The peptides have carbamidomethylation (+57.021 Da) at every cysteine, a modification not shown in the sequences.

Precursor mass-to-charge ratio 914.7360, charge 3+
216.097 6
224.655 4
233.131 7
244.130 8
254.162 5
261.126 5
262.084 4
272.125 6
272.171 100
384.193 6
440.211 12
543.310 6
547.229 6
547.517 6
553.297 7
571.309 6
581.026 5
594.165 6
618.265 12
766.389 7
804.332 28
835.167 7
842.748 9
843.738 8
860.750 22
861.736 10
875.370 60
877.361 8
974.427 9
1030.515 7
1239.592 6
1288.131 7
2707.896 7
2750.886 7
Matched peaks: y2 at 272.171 | y8 at 875.370 | y7 at 804.332 | y5 at 618.265 | b5-18 at 440.211 | y9 at 974.427 | b3 at 244.130 | b6-18 at 553.297 | a6 at 543.310 | y4 at 547.229 | int. GVD at 272.125 | b6 at 571.309 | int. TN at 216.097 | y2-18 at 254.162 | int. NM(ox) at 262.084
Assignment: SVGVDIVNNM(ox)NSFCTNVAGEACDPR
Est. probability: 90%
Other possibilities: none
Mods: oxidation on M10
Molecular formula: C110H176N34O42S3
Cleavages seen: 8 of 24
From protein: Receptor-like kinase TMK3 (TMK3, Q9SIT1)
Position in protein: 302-326
Order taken from the database: S1-G3, V4-I6, V7-N16, G19-E20, C22-D23, P24-R25

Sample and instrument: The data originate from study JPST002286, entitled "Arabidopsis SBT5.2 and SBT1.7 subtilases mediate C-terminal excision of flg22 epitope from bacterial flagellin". Experimental condition: organism: Arabidopsis thaliana; strain: Columbia; material: native 2D gel piece of submerged culture medium; genotype: wild type; medium: B5 liquid medium with 1% sucrose; extract: in-gel Lys-C/trypsin digest. Protease used: trypsin. Which instrument and fragmentation? Q Exactive and HCD.